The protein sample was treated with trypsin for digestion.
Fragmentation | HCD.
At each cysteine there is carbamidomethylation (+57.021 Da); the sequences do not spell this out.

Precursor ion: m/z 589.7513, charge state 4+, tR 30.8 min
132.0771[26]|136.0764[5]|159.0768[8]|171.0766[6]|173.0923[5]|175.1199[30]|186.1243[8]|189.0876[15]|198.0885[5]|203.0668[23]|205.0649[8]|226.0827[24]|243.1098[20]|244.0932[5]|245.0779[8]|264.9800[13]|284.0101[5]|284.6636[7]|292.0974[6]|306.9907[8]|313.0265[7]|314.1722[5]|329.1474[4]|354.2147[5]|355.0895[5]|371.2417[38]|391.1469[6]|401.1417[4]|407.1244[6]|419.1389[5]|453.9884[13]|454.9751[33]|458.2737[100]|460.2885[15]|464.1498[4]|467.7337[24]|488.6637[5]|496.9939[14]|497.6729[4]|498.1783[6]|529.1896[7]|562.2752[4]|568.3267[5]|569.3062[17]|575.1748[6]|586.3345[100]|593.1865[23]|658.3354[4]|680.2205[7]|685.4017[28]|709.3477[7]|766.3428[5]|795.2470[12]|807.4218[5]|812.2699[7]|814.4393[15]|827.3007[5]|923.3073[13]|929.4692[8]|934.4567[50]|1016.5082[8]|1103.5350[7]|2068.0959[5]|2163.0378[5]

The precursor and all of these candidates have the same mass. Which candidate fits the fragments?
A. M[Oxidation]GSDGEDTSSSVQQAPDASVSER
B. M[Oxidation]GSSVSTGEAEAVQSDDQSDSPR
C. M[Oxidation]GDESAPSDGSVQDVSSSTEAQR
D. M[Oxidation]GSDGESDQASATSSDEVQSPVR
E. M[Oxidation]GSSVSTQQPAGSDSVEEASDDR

Pick D, M[Oxidation]GSDGESDQASATSSDEVQSPVR.

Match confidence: 99%
Interpreted peaks: 159.08: internal AS, 171.08: internal TS-H2O, 173.09: internal AT, 175.12: y1, 186.12: y3^2, 189.09: internal TS, 203.07: internal SD, 205.06: b2, 244.09: internal DQ, 245.08: internal DE, 284.66: y5-H2O^2, 292.10: b3, 354.21: y3-NH3, 371.24: y3, 391.15: internal TSSD, 407.12: b4, 419.14: internal SSDE, 458.27: y4, 464.15: b5, 529.19: b6-CH4SO, 568.33: y5-H2O, 569.31: y5-NH3, 575.17: b6-H2O, 586.33: y5, 593.19: b6, 680.22: b7, 685.40: y6, 795.25: b8, 814.44: y7, 923.31: b9, 929.47: y8, 1016.51: y9, 1103.54: y10